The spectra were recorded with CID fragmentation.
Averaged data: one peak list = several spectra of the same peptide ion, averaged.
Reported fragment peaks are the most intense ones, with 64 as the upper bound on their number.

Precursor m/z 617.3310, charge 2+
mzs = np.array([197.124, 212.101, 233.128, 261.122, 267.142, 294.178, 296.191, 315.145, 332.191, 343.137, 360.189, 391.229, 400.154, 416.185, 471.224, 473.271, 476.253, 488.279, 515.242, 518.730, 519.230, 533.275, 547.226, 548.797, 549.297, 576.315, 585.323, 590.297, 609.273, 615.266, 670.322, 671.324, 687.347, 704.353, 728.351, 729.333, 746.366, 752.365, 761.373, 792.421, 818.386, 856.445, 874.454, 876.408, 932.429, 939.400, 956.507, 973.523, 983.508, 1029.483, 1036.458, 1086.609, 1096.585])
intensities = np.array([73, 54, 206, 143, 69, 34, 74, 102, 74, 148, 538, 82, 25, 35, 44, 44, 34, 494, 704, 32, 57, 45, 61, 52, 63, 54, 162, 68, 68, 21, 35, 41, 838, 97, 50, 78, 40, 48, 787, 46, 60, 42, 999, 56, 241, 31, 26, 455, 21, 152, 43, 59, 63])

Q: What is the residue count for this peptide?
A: Number of residues: 11.

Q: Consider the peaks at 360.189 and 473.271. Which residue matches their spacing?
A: A residue mass of 113.084, that of leucine or isoleucine (L/I), matches the observed gap of 113.082.

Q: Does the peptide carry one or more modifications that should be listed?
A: Yes (oxidation on M1).

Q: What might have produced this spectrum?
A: M[+15.9949]LVIGSEPPFK
Confidence: 99%

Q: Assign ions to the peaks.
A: 294.18: y2+ +FK, 391.23: y3+ +P, 488.28: y4+ +P, 704.35: y6+ +SE, 761.37: y7+ +G, 874.45: y8+ +I, 973.52: y9+ +V, 1086.61: y10+ +L, 261.12: b2+ +M[+15.9949]L, 360.19: b3+ +V, 473.27: b4+ +I, 746.37: b7+ +GSE, 856.45: y8-H2O+, 956.51: y9-NH3+, 197.12: b2-CH4SO+, 296.19: b3-CH4SO+, 728.35: b7-H2O+, 233.13: a2+, 332.19: a3+, 585.32: parent-CH4SO++, 471.22: int(EPPF)

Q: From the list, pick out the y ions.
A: y2, y3, y4, y6, y7, y8, y9 and y10.

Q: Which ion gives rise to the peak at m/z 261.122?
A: The ion observed at m/z 261.122 is b2+. It represents the first 2 residues (ML), charge 1+.